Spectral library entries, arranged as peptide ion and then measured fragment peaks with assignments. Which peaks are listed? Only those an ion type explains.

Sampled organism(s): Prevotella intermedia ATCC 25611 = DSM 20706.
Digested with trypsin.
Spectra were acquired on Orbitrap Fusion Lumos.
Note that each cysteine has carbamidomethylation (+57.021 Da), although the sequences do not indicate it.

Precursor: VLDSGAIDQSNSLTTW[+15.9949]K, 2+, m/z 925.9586
147.112/162 (y1+),
185.164/658 (a2+),
213.159/290 (b2+),
216.097/268 (int(QS)),
242.077/129 (int(DSG-H2O)),
244.092/91 (int(DQ)),
260.087/141 (int(DSG)),
313.114/146 (int(DQS-H2O)),
315.166/133 (int(NSL)),
328.187/237 (b3+),
331.125/500 (int(DQS)),
331.176/499 (y2-H2O+),
349.187/151 (y2+),
444.208/319 (int(IDQS)),
450.235/278 (y3+),
525.265/123 (b6-H2O+),
533.277/94 (y4-H2O+),
543.278/171 (b6+),
551.282/391 (y4+),
664.363/182 (y5+),
751.394/185 (y6+),
865.437/194 (y7+),
952.471/425 (y8+),
1063.508/154 (y9-NH3+),
1080.530/257 (y9+),
1178.535/156 (y10-NH3+),
1195.556/1000 (y10+),
1308.639/449 (y11+),
1379.673/122 (y12+),
1436.697/151 (y13+),
1638.749/180 (y15+),
1639.758/208 (y15+ 13C)
Probability correct: 90%

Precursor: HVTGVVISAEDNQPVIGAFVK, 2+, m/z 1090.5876
110.071/260 (immonium H),
147.113/113 (y1+),
209.139/787 (a2+),
237.134/1000 (b2+),
246.180/102 (y2+),
258.144/118 (int(VTG)),
338.182/116 (b3+),
357.212/88 (int(VTGV)),
393.249/90 (y3+),
395.204/191 (b4+),
464.287/95 (y4+),
466.277/225 (a5+),
494.272/447 (b5+),
521.308/336 (y5+),
565.344/151 (a6+),
593.340/475 (b6+),
634.391/324 (y6+),
675.836/99 (b13++),
678.430/73 (a7+),
706.424/346 (b7+),
793.456/106 (b8+),
830.512/444 (y8+),
993.536/99 (b10+),
1072.613/158 (y10+),
1222.605/73 (b12+),
1316.683/168 (y12+),
1350.663/335 (b13+),
1387.716/143 (y13+),
1474.752/425 (y14+),
1587.833/236 (y15+),
1659.855/93 (b16+),
1686.904/241 (y16+),
1944.038/255 (y19+)
Probability correct: 99%